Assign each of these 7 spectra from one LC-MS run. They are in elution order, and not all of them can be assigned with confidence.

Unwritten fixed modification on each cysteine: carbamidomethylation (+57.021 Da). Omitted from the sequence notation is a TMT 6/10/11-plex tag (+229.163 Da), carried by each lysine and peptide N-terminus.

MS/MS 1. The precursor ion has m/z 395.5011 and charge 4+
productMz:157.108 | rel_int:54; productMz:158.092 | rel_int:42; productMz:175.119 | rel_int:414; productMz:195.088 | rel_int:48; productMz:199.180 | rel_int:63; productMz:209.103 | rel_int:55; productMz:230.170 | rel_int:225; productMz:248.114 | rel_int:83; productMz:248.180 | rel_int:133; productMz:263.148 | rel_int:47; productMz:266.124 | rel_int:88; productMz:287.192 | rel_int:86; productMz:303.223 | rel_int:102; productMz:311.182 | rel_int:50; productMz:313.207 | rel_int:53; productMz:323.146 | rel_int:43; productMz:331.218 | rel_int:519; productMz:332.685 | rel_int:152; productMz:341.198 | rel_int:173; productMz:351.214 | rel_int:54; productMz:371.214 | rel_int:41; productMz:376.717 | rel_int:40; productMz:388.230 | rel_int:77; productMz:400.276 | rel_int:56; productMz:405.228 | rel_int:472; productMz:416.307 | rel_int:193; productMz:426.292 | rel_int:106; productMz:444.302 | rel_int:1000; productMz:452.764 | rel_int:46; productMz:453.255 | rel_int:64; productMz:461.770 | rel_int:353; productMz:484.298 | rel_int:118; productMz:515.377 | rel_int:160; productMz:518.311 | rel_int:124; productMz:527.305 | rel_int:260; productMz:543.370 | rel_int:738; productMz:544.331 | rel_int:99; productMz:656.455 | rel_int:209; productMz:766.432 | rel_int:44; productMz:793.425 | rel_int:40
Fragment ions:
175.119  y1+ +R
544.331  y5+
341.198  y6++ +H
376.717  y7++ +A
405.228  y8++ +G
461.770  y9++ +L
518.311  y10++ +L
331.218  b1+ +T
444.302  b2+ +L
543.370  b3+ +V
656.455  b4+ +L
157.108  y1-H2O+
158.092  y1-NH3+
313.207  y2-H2O+
371.214  y3-NH3+
527.305  y5-NH3+
332.685  y6-NH3++
453.255  y9-NH3++
426.292  b2-H2O+
303.223  a1+
416.307  a2+
515.377  a3+
195.088  int. HG
209.103  int. AH
266.124  int. GAH
323.146  int. GAHG
230.170  whole tag
Best match: TLVLLGAHGVGRR via the M+1 peak
Reliability: very strong

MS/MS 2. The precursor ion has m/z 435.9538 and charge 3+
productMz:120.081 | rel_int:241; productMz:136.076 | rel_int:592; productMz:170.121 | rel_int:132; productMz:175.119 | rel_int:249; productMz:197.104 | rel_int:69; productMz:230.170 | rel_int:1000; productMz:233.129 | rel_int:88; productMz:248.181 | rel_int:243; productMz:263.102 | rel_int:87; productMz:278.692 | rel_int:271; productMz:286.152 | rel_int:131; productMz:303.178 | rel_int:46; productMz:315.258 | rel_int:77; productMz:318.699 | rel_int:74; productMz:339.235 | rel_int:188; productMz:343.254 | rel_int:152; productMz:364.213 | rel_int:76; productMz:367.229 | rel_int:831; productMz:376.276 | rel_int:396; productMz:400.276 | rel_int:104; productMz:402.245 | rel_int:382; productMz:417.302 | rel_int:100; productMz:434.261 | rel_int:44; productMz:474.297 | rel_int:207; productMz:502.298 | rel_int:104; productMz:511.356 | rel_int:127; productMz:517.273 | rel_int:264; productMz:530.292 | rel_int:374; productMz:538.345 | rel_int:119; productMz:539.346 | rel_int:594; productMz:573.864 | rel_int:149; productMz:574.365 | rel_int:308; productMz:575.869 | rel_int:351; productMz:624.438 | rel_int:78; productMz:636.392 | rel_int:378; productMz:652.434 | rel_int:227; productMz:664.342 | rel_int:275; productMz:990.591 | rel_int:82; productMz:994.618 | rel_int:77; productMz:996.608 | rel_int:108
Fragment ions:
376.276  y1+ +K
636.392  y3+ +PY
318.699  y3++
343.254  b1+ +L
400.276  b2+ +G
278.692  b3++ +R
652.434  b4-NH3+
315.258  a1+
136.076  Y immonium
230.170  whole tag
Best match: LGRLPYK via the M+1 peak
Reliability: very strong

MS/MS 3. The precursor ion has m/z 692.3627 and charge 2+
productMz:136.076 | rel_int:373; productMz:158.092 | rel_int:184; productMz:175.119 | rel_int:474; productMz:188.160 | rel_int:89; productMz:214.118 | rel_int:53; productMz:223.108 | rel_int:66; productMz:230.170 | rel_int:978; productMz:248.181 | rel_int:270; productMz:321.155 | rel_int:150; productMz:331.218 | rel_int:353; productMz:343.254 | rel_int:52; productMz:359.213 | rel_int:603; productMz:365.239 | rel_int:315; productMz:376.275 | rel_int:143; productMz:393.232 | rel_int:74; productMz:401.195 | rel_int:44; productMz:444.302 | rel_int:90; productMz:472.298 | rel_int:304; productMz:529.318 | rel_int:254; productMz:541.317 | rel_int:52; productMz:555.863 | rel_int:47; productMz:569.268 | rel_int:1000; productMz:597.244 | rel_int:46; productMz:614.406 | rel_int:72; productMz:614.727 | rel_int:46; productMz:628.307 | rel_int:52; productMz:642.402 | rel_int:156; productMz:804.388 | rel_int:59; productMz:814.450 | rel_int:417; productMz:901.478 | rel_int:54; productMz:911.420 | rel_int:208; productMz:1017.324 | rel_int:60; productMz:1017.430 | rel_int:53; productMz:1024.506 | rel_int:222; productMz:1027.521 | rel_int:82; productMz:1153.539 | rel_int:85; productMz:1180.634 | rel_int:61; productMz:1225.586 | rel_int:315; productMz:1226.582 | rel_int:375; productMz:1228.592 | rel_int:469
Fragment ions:
175.119  y1+ +R
569.268  y5+
911.420  y9+
1024.506  y10+ +L
359.213  b1+ +E
472.298  b2+ +L
529.318  b3+ +G
642.402  b4+ +L
814.450  b6+ +GD
901.478  b7+ +S
158.092  y1-NH3+
321.155  y2-NH3+
1027.521  b9-H2O+
331.218  a1+
444.302  a2+
614.406  a4+
136.076  Y immonium
230.170  whole tag
Best match: ELGLGDSGSYR via the M+1 peak
Reliability: very strong

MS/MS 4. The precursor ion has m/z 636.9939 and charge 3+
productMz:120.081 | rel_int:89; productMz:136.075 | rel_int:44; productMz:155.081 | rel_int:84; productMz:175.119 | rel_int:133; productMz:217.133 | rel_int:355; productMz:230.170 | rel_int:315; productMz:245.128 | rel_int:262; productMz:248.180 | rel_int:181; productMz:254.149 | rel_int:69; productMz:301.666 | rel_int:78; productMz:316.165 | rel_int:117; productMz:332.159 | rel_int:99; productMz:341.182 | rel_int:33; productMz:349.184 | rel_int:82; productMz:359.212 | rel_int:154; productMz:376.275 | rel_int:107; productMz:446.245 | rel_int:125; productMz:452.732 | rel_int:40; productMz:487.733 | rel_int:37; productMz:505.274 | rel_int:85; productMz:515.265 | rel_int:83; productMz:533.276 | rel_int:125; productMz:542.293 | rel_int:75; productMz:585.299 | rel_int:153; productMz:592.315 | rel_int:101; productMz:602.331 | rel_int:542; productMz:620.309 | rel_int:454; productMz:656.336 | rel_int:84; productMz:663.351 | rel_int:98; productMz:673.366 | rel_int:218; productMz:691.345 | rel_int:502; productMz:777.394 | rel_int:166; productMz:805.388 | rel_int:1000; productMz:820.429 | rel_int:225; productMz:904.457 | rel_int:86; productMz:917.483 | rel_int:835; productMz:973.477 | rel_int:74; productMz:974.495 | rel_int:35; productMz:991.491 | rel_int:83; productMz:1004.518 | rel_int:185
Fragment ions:
175.119  y1+ +R
349.184  y3+ +SS
505.274  y5+ +GV
602.331  y6+ +P
301.666  y6++
673.366  y7+ +A
820.429  y8+ +F
917.483  y9+ +P
1004.518  y10+ +S
359.212  b1+ +E
446.245  b2+ +S
533.276  b3+ +S
620.309  b4+ +S
691.345  b5+ +A
805.388  b6+ +N
904.457  b7+ +V
991.491  b8+ +S
332.159  y3-NH3+
585.299  y6-NH3+
656.336  y7-NH3+
515.265  b3-H2O+
973.477  b8-H2O+
592.315  a4+
663.351  a5+
777.394  a6+
155.081  int. PG
217.133  int. PF-CO
245.128  int. PF
254.149  int. PGV
316.165  int. PFA
341.182  int. PGVS
120.081  F immonium
230.170  whole tag
Best match: ESSSANVSPFAPGVSSR via the M+1 peak
Reliability: very strong

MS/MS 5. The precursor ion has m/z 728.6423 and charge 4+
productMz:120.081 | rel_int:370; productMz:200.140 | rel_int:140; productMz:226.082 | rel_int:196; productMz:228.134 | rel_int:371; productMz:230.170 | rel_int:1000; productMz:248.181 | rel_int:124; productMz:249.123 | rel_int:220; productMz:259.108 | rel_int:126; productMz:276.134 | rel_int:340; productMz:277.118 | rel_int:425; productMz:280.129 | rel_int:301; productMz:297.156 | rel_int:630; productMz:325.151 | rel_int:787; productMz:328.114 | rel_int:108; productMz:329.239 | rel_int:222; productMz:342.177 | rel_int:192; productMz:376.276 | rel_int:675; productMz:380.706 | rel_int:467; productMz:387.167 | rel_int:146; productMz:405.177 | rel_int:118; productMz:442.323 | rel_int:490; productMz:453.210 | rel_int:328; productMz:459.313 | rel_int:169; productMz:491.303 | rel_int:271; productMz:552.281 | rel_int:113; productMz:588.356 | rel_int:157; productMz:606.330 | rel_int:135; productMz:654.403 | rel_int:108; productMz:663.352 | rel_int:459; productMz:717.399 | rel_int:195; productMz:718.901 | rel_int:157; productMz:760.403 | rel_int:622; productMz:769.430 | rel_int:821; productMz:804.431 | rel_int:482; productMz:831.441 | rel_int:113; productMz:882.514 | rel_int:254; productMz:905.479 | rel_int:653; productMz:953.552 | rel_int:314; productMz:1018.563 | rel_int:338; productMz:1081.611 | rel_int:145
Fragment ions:
376.276  y1+ +K
491.303  y2+ +D
606.330  y3+ +D
663.352  y4+ +G
760.403  y5+ +P
380.706  y5++
831.441  y6+ +A
329.239  b1+ +V
442.323  b2+ +I
654.403  b4+ +PD
769.430  b5+ +D
882.514  b6+ +L
953.552  b7+ +A
1081.611  b8+ +Q
328.114  int. PDD
230.170  whole tag
Best match: VIPDDLAQQNLIVSNTEAPGDDK via the M+1 peak
Reliability: very strong

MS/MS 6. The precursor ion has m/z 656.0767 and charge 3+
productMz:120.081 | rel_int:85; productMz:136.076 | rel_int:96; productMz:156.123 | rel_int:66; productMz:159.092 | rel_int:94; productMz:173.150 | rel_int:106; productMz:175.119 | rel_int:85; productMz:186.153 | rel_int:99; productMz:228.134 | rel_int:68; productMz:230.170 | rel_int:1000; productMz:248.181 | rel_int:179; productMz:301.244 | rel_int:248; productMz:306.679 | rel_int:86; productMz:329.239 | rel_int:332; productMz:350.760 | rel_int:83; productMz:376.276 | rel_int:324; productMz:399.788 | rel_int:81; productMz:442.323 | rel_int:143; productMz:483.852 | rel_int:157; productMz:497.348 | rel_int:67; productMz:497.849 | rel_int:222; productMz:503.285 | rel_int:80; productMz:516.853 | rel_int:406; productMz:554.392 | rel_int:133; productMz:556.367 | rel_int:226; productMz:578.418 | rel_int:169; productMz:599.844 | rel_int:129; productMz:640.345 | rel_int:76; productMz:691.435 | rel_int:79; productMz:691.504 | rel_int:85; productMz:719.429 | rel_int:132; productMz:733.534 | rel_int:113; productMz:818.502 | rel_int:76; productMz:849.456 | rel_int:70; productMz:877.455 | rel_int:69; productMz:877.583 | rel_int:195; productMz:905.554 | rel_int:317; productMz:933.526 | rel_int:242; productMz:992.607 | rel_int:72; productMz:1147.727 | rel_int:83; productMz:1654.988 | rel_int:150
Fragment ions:
376.276  y1+ +K
733.534  y2+ +K
516.853  y4++ +WI
1147.727  y5+ +D
329.239  b1+ +V
442.323  b2+ +L
556.367  b3+ +N
719.429  b4+ +Y
818.502  b5+ +V
933.526  b6+ +D
301.244  a1+
691.435  a4+
136.076  Y immonium
159.092  W immonium
230.170  whole tag
Best match: VLNYVDWIKK via the M+1 peak
Reliability: very strong

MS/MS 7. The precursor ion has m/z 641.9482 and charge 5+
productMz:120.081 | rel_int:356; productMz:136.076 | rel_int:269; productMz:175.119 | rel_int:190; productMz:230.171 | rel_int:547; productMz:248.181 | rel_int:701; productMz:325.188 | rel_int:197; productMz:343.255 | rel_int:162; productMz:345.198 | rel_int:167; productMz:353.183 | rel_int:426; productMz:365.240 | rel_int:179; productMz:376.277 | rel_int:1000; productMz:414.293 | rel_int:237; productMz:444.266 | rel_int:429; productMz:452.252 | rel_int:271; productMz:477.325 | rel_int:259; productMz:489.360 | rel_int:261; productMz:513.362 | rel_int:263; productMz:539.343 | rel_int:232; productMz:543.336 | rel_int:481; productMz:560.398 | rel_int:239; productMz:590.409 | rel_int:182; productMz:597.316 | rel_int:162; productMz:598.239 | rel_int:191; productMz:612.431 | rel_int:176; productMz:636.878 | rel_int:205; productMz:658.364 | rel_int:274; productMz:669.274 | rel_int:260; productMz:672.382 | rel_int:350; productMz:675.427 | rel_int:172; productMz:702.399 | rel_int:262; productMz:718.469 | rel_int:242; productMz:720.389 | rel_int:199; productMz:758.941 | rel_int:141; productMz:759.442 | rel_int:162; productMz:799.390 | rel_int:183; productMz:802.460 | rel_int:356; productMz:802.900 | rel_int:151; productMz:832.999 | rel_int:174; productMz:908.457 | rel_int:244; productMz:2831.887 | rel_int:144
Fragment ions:
376.277  y1+ +K
489.360  y2+ +L
560.398  y3+ +A
636.878  y9++
702.399  y10++ +M
758.941  y11++ +L
802.460  y12++ +S
345.198  b1+ +D
444.266  b2+ +V
543.336  b3+ +V
672.382  b4+ +E
230.171  whole tag
759.442  y11++ isotope
Best match: DVVENGETADQTLSLMEQLRGEALK via the M+1 peak
Reliability: moderate
Also possible: DVVEN(deam)GETADQTLSLMEQLRGEALK - very weak

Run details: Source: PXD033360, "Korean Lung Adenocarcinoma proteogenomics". Sample source (organism): Homo sapiens. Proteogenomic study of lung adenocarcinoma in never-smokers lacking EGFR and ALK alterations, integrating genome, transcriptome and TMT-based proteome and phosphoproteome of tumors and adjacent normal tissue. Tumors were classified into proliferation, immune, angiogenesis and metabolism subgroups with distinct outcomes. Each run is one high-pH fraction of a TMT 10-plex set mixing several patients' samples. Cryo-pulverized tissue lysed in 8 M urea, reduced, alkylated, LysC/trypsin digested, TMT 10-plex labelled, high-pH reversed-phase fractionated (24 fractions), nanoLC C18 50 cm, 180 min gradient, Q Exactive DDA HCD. Sample conditions: material: lung tissue; clinical group: never-smoker lung adenocarcinoma without EGFR or ALK alteration; extract: tryptic peptides, high-pH reversed-phase fraction, global proteome; fraction: 5. The digestion used trypsin. The instrument in this experiment was Q Exactive; ions were fragmented by HCD.